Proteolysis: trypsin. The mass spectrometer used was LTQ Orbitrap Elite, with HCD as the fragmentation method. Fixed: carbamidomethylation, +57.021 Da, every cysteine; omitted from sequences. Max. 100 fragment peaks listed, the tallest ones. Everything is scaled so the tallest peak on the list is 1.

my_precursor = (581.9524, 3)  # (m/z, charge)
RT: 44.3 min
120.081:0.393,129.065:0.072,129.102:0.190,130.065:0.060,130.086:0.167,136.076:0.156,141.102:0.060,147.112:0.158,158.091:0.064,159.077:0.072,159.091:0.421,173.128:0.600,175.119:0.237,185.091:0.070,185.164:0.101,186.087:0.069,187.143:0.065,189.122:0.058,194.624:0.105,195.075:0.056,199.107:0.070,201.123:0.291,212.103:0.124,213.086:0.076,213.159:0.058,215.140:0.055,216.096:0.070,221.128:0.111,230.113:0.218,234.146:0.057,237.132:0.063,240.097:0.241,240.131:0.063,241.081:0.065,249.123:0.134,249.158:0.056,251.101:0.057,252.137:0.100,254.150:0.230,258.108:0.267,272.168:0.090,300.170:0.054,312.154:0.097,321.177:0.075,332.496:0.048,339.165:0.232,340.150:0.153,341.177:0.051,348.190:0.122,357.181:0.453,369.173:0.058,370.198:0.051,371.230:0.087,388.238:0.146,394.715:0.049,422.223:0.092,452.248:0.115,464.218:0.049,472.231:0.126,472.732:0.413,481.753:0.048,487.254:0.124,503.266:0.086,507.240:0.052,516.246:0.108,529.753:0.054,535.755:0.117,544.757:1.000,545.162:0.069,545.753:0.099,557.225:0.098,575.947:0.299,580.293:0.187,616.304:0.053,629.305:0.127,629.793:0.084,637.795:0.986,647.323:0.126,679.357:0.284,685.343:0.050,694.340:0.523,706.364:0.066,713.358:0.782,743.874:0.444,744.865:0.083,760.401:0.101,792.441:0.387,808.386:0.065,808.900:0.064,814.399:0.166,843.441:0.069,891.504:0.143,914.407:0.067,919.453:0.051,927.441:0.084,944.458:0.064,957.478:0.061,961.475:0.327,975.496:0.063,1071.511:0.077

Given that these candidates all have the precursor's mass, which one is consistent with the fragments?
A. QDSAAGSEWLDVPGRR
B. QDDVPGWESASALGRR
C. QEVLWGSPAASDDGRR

C, that is, QEVLWGSPAASDDGRR. Matching b and y ions: 4 for A, 4 for B and 16 for C.

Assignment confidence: 99%
What each peak is:
y1-NH3+	158.091
int AS	159.077
W immonium	159.091
y1+	175.119
int SP	185.091
int VL-CO	185.164
y3++	194.624
int VL	213.159
a2+	230.113
b2-H2O+	240.097
b2-NH3+	241.081
y4++	252.137
b2+	258.108
int LW	300.170
b3-H2O+	339.165
b3-NH3+	340.150
b3+	357.181
y3+	388.238
b4-H2O+	452.248
y9-NH3++	464.218
y9++	472.732
y4+	503.266
y10-H2O++	507.240
y10++	516.246
y11-H2O++	535.755
y11++	544.757
precursor-H2O+++	575.947
y12++	637.795
y13-H2O++	685.343
y13++	694.340
b6+	713.358
y14++	743.874
y15++	808.386
y9-NH3+	927.441
y9+	944.458